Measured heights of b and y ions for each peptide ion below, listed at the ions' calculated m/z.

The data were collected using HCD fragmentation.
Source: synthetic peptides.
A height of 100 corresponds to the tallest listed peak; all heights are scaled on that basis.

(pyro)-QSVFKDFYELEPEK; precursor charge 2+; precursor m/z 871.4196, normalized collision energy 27
147.11 | 11 (y1)
298.14 | 2 (b3)
373.21 | 100 (y3)
445.21 | 5 (b4)
502.25 | 11 (y4)
573.30 | 2 (b5)
615.33 | 10 (y5)
620.80 | 1 (b10++)
649.32 | 12 (y10++)
688.33 | 18 (b6)
722.85 | 15 (y11++)
744.38 | 8 (y6)
772.39 | 3 (y12++)
835.40 | 6 (b7)
907.44 | 13 (y7)
998.46 | 4 (b8)
1054.51 | 14 (y8)
1127.50 | 8 (b9)
1169.54 | 35 (y9)
1240.59 | 6 (b10)
1297.63 | 9 (y10)
1369.63 | 21 (b11)
1444.70 | 2 (y11)
1595.73 | 3 (b13)

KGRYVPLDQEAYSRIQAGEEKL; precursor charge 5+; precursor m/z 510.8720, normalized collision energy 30
132.10 | 17 (y1)
260.20 | 15 (y2)
288.16 | 1 (y5++)
302.68 | 12 (b5++)
351.21 | 15 (b6++)
389.24 | 9 (y3)
396.21 | 3 (b10+++)
407.75 | 33 (b7++)
431.90 | 4 (y11+++)
465.26 | 80 (b8++)
505.29 | 5 (b4)
518.28 | 2 (y4)
522.30 | 4 (y9++)
529.29 | 72 (b9++)
555.29 | 3 (b14+++)
565.81 | 43 (y10++)
575.30 | 9 (y5)
593.81 | 51 (b10++)
604.36 | 17 (b5)
617.31 | 2 (y16+++)
629.33 | 10 (b11++)
646.34 | 10 (y6)
647.34 | 100 (y11++)
682.86 | 52 (y12++)
721.37 | 1 (b19+++)
747.38 | 12 (y13++)
774.40 | 1 (y7)
814.49 | 3 (b7)
929.52 | 5 (b8)

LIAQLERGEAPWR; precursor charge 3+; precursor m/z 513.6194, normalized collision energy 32
175.12 | 3 (y1)
227.18 | 5 (b2)
436.23 | 3 (y7++)
458.25 | 2 (y3)
500.75 | 2 (y8++)
529.29 | 3 (y4)
557.29 | 7 (y9++)
621.32 | 9 (y10++)
656.84 | 100 (y11++)
713.38 | 17 (y12++)
715.35 | 2 (y6)

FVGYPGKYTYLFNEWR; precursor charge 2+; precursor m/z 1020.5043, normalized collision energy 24
175.12 | 5 (y1)
247.14 | 15 (b2)
304.17 | 28 (b3)
361.20 | 12 (y2)
467.23 | 16 (b4)
490.24 | 2 (y3)
564.28 | 3 (b5)
604.28 | 5 (y4)
710.36 | 3 (y10++)
749.40 | 4 (b7)
751.35 | 9 (y5)
787.39 | 100 (y12++)
864.44 | 6 (y6)
868.93 | 8 (y13++)
897.44 | 33 (y14++)
912.46 | 7 (b8)
946.97 | 7 (y15++)
1013.51 | 5 (b9)
1027.50 | 8 (y7)
1128.55 | 13 (y8)
1176.57 | 2 (b10)
1289.66 | 3 (b11)
1291.61 | 24 (y9)
1419.71 | 4 (y10)
1476.73 | 5 (y11)
1573.78 | 69 (y12)
1679.81 | 5 (b14)
1793.86 | 3 (y14)

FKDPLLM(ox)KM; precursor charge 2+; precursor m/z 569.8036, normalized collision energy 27
150.06 | 7 (y1)
276.17 | 49 (b2)
278.15 | 18 (y2)
374.71 | 2 (y6++)
391.20 | 67 (b3)
425.19 | 17 (y3)
488.25 | 2 (b4)
495.28 | 10 (b8++)
496.27 | 26 (y8++)
601.33 | 5 (b5)
651.36 | 4 (y5)
714.42 | 13 (b6)
748.41 | 100 (y6)
861.45 | 14 (b7)
863.44 | 78 (y7)
989.55 | 3 (b8)
991.53 | 3 (y8)

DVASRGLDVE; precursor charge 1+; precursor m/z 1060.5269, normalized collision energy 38
148.06 | 4 (y1)
215.10 | 69 (b2)
247.13 | 7 (y2)
286.14 | 59 (b3)
373.17 | 11 (b4)
529.27 | 31 (b5)
586.29 | 8 (b6)
688.36 | 4 (y6)
699.38 | 38 (b7)
775.39 | 5 (y7)
814.41 | 100 (b8)
846.43 | 3 (y8)
913.47 | 4 (b9)
945.50 | 32 (y9)

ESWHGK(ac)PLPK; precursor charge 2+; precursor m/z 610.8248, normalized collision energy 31
147.11 | 12 (y1)
217.08 | 1 (b2)
244.17 | 100 (y2)
357.25 | 2 (y3)
384.18 | 2 (b6++)
409.75 | 48 (y7++)
432.70 | 4 (b7++)
454.30 | 27 (y4)
502.79 | 16 (y8++)
540.22 | 8 (b4)
546.30 | 11 (y9++)
597.24 | 5 (b5)
624.41 | 6 (y5)
681.43 | 52 (y6)
767.35 | 38 (b6)
818.49 | 30 (y7)
977.48 | 36 (b8)
1004.57 | 2 (y8)